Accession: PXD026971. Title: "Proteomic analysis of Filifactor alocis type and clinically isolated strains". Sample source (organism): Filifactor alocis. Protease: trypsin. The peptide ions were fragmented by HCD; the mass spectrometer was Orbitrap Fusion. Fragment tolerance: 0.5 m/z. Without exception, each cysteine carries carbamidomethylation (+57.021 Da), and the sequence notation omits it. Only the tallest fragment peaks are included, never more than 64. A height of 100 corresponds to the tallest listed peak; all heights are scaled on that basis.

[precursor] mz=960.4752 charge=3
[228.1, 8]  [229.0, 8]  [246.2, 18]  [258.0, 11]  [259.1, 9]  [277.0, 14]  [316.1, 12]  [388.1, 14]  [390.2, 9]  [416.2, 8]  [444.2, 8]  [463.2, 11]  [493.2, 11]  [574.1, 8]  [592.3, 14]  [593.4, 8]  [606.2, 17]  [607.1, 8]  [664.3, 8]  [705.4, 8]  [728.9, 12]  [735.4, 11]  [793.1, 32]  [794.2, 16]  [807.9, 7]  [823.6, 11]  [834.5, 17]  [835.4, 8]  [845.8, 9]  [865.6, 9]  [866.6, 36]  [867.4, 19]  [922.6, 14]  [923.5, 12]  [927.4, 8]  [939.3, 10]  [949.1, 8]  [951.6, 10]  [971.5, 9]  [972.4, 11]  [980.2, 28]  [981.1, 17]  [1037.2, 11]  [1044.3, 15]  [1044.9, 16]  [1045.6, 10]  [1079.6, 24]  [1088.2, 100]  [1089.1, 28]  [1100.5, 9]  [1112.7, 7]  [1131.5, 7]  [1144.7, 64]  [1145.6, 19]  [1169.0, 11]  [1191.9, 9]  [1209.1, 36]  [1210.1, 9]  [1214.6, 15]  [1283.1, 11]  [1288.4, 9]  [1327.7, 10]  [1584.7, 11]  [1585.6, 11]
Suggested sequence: VSEM[Oxidation]ELSENLFGAEINEHVVYQVVK
Match confidence: firm
Elemental formula: C127H199N31O43S
Precursor mass error: -0.7 ppm
Intensity explained: 56%
Cleavages seen: 17 of 24
From protein: Large ribosomal subunit protein uL4 (rplD, D6GQ71)
Taxon: Filifactor alocis
Explained peaks:
  1088.2 y19^2
  1144.7 y20^2
  1209.1 y21^2
  866.6 y15^2
  793.1 y14^2
  980.2 y17^2
  246.2 y2
  834.5 y7
  1044.9 y18^2
  1214.6 y10
  592.3 b5
  316.1 b3
  728.9 y12^2
  735.4 y6
  1585.6 y14 isotope
  463.2 b4
  1283.1 y22^2
  1584.7 y14
  1327.7 y11
  1100.5 y9
  971.5 y8
  574.1 b5-H2O
  927.4 y24^3
  664.3 y11^2
  705.4 b6
  228.1 y2-H2O
  835.4 y7 isotope
  1131.5 b10-NH3